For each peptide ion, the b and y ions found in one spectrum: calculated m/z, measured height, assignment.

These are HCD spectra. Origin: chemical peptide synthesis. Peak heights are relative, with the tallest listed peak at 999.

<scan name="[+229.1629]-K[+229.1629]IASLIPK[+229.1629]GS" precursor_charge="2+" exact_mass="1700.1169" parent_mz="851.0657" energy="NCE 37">
<x>486.336 520.329 542.878 587.428 617.382 700.512 730.466 770.034 771.549 798.544 843.550 858.581 971.665 1001.619 1084.749 1114.703</x>
<abundance>150 60 60 370 999 150 110 100 140 60 20 250 370 60 330 50</abundance>
<assignment>"b(5)++" "y(3)" "b(6)++" "b(1)" "y(4)" "b(2)" "y(5)" "b(8)++" "b(3)" "b(9)++" "y(6)" "b(4)" "b(5)" "y(8)" "b(6)" "y(9)"</assignment>
</scan>

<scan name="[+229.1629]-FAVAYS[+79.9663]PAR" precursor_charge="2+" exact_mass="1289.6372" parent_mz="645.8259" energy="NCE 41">
<x>175.119 246.156 343.209 377.239 448.276 547.344 618.381 781.445</x>
<abundance>999 40 809 559 819 799 819 90</abundance>
<assignment>"y(1)" "y(2)" "y(3)" "b(1)" "b(2)" "b(3)" "b(4)" "b(5)"</assignment>
</scan>

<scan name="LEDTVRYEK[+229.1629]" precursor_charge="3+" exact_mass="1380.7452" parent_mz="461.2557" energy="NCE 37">
<x>243.134 376.276 412.745 462.279 505.318 512.803 570.317 634.838 668.382</x>
<abundance>90 170 50 160 150 609 999 909 270</abundance>
<assignment>"b(2)" "y(1)" "y(4)++" "y(5)++" "y(2)" "y(6)++" "y(7)++" "y(8)++" "y(3)"</assignment>
</scan>

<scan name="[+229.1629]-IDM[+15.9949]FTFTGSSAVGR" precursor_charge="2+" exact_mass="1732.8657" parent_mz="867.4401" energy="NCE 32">
<x>175.119 232.140 331.209 343.254 402.246 458.281 489.278 491.751 605.317 633.331 734.379 752.385 853.433 881.448 982.495 1000.501 1101.549 1129.564 1276.599 1391.626</x>
<abundance>220 80 50 450 40 999 70 30 60 170 130 60 60 250 170 60 30 130 80 50</abundance>
<assignment>"y(1)" "y(2)" "y(3)" "b(1)" "y(4)" "b(2)" "y(5)" "y(10)++" "b(3)" "y(7)" "y(8)" "b(4)" "b(5)" "y(9)" "y(10)" "b(6)" "b(7)" "y(11)" "y(12)" "y(13)"</assignment>
</scan>

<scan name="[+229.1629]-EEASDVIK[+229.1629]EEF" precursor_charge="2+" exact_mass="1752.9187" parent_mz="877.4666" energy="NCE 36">
<x>166.086 359.213 488.255 559.292 646.325 665.885 730.406 761.352 781.429 794.927 860.420 894.513 973.504 993.582 1108.609 1195.641 1266.678 1395.720</x>
<abundance>20 210 280 150 90 180 260 999 360 270 509 160 310 230 60 130 130 90</abundance>
<assignment>"y(1)" "b(1)" "b(2)" "b(3)" "b(4)" "b(8)++" "b(9)++" "b(5)" "y(4)" "b(10)++" "b(6)" "y(5)" "b(7)" "y(6)" "y(7)" "y(8)" "y(9)" "y(10)"</assignment>
</scan>

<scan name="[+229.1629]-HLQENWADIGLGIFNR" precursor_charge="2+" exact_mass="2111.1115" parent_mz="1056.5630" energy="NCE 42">
<x>175.119 289.162 367.229 436.230 480.313 549.314 606.336 608.372 612.304 719.420 737.414 776.441 851.457 889.525 1004.552 1037.537 1075.589 1223.601 1375.712</x>
<abundance>360 50 999 100 310 40 90 170 50 50 120 100 150 490 50 40 50 50 50</abundance>
<assignment>"y(1)" "y(2)" "b(1)" "y(3)" "b(2)" "y(4)" "y(5)" "b(3)" "b(8)++" "y(6)" "b(4)" "y(7)" "b(5)" "y(8)" "y(9)" "b(6)" "y(10)" "b(8)" "y(12)"</assignment>
</scan>

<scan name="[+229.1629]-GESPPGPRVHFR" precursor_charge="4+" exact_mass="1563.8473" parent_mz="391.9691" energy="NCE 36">
<x>175.119 287.192 322.187 322.519 406.238 415.230 416.234 434.749 459.246 483.275 503.266 504.277 531.801 558.315</x>
<abundance>270 170 60 10 70 30 679 190 70 999 779 170 70 100</abundance>
<assignment>"y(1)" "b(1)" "y(2)" "y(8)+++" "y(6)++" "b(10)+++" "b(2)" "y(7)++" "y(3)" "y(8)++" "b(3)" "b(8)++" "y(9)++" "y(4)"</assignment>
</scan>

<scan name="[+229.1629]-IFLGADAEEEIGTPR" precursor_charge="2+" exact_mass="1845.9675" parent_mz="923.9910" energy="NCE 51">
<x>175.119 272.172 343.254 373.219 430.241 490.323 543.325 603.407 660.428 672.367 731.465 801.410 846.492 917.529 1001.490 1046.572 1175.615</x>
<abundance>480 380 999 20 60 539 110 220 280 40 70 20 370 70 40 30 10</abundance>
<assignment>"y(1)" "y(2)" "b(1)" "y(3)" "y(4)" "b(2)" "y(5)" "b(3)" "b(4)" "y(6)" "b(5)" "y(7)" "b(6)" "b(7)" "y(9)" "b(8)" "b(9)"</assignment>
</scan>